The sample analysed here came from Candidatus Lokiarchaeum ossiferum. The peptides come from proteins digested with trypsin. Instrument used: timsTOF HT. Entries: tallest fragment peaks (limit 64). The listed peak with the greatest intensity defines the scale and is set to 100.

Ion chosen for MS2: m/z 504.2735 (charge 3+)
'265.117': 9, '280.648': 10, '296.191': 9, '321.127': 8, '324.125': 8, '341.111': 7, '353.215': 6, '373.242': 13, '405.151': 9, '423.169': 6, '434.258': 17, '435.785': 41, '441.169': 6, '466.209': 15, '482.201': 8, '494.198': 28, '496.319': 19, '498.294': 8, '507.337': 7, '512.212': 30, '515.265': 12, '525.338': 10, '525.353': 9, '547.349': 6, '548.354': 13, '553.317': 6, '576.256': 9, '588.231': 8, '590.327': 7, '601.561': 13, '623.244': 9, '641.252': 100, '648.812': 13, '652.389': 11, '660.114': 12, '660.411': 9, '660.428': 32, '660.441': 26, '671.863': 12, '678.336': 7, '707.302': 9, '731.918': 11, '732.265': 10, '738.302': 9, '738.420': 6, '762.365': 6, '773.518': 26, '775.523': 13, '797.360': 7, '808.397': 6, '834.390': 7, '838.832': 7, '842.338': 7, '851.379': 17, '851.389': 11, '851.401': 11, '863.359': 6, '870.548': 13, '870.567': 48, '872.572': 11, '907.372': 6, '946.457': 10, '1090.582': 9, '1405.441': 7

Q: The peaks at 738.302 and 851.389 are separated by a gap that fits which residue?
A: Subtraction gives 113.087, which matches the residue mass of leucine or isoleucine (L/I) (113.084).

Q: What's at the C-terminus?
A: K, that is, lysine.

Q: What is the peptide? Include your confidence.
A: HESSAEPILLSSIK (confident, 99%)

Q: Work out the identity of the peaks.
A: 434.258 (y4) | 547.349 (y5) | 660.428 (y6) | 773.518 (y7) | 870.567 (y8) | 435.785 (y8++) | 441.169 (b4) | 512.212 (b5) | 641.252 (b6) | 321.127 (b6++) | 738.302 (b7) | 851.389 (b8) | 423.169 (b4-H2O) | 494.198 (b5-H2O) | 623.244 (b6-H2O) | 946.457 (b9-H2O)

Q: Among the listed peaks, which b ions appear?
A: b4, b5, b6, b7 and b8.